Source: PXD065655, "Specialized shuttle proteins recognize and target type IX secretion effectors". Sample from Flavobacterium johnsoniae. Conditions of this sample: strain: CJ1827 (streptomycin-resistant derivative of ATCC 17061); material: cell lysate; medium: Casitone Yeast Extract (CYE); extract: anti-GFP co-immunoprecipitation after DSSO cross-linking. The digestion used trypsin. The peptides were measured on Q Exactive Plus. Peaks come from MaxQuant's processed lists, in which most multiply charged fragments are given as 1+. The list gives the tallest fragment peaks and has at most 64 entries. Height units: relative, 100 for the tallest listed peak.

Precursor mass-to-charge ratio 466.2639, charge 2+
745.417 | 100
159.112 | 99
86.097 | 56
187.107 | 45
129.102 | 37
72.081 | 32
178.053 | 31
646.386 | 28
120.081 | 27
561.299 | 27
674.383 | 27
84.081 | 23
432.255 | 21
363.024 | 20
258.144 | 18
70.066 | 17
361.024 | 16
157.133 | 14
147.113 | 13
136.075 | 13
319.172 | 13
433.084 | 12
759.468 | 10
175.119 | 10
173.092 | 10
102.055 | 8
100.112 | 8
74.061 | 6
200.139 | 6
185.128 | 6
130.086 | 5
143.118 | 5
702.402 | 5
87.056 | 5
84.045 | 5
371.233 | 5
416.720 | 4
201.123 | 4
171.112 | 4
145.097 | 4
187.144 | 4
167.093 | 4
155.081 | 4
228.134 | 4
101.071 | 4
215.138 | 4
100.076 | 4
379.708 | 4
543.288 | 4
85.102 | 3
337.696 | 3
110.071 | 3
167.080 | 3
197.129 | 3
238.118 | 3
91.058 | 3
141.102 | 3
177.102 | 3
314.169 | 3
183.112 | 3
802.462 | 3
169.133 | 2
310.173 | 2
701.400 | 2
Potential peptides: {"SVALELGSR": "confident, 99%"}
Elemental formula: C39H70N12O14; Error: -0.2 ppm; Share of listed intensity explained: 57%; Backbone bonds with an ion: 6 of 8; Order not shown by the fragments: S1-V2, G7-S8
Peak identities: y7 at 745.417; a2 at 159.112; imm. L/I at 86.097; b2 at 187.107; imm. V at 72.081; y5 at 561.299; y6 at 674.383; y4 at 432.255; b3 at 258.144; internal AL-CO at 157.133; y3 at 319.172; y1 at 175.119; imm. E at 102.055; internal AL at 185.128; internal VA-CO at 143.118; imm. E-H2O at 84.045; b4 at 371.233; internal VA at 171.112; y5-H2O at 543.288; y6²⁺ at 337.696; internal ALE at 314.169